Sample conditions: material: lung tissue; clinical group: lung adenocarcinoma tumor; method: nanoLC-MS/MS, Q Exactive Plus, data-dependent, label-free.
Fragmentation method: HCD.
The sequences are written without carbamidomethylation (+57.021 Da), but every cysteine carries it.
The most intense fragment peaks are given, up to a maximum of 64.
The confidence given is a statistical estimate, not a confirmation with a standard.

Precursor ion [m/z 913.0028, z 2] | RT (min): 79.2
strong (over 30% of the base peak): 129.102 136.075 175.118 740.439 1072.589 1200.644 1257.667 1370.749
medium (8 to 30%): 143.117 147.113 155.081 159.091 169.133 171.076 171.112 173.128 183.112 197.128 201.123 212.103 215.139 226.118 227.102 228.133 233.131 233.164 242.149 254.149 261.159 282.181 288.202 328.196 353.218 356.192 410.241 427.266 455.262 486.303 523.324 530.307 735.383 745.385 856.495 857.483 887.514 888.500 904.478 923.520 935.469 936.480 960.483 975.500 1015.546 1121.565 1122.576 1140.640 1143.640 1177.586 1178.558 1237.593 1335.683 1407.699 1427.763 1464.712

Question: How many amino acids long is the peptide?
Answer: 21 residues long.

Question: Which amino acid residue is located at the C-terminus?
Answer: Arginine, R.

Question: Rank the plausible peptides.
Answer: AGLGGVLGGAGQFPLGGVAAR, high

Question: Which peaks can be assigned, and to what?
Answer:
1257.667  y14
1370.749  y15
740.439  y8
1072.589  y11
175.118  y1
1200.644  y13
427.266  a6
887.514  y9
455.262  b6
242.149  b3
228.133  internal GLG
1143.640  y12
530.307  y6
356.192  b5
328.196  a5

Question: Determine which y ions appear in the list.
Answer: y1, y6, y8, y9, y11, y12, y13, y14 and y15.